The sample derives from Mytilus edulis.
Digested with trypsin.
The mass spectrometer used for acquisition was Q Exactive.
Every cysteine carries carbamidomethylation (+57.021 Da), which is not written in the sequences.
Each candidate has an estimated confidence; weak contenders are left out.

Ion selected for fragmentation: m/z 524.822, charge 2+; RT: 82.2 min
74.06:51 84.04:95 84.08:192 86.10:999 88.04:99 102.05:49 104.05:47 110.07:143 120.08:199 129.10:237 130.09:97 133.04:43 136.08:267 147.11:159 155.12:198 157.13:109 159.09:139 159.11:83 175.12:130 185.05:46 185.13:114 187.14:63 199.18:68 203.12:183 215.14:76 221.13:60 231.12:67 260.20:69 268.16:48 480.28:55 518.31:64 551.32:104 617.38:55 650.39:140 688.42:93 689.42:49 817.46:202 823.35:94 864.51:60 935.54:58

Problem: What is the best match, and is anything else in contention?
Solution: IATLVAGYLK
ID confidence: 0.99
Not ruled out: n/a

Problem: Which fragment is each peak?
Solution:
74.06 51 imm T
84.04 95 ?
84.08 192 imm K-NH3
86.10 999 imm L/I
88.04 99 ?
102.05 49 ?
104.05 47 ?
110.07 143 ?
120.08 199 ?
129.10 237 y1-H2O
130.09 97 y1-NH3
133.04 43 ?
136.08 267 imm Y
147.11 159 y1
155.12 198 ?
157.13 109 a2
159.09 139 ?
159.11 83 ?
175.12 130 ?
185.05 46 ?
185.13 114 b2
187.14 63 int(TL-CO)
199.18 68 ?
203.12 183 ?
215.14 76 int(TL)
221.13 60 ?
231.12 67 ?
260.20 69 y2
268.16 48 b3-H2O
480.28 55 y4
518.31 64 ?
551.32 104 y5
617.38 55 ?
650.39 140 y6
688.42 93 ?
689.42 49 ?
817.46 202 ?
823.35 94 ?
864.51 60 y8
935.54 58 ?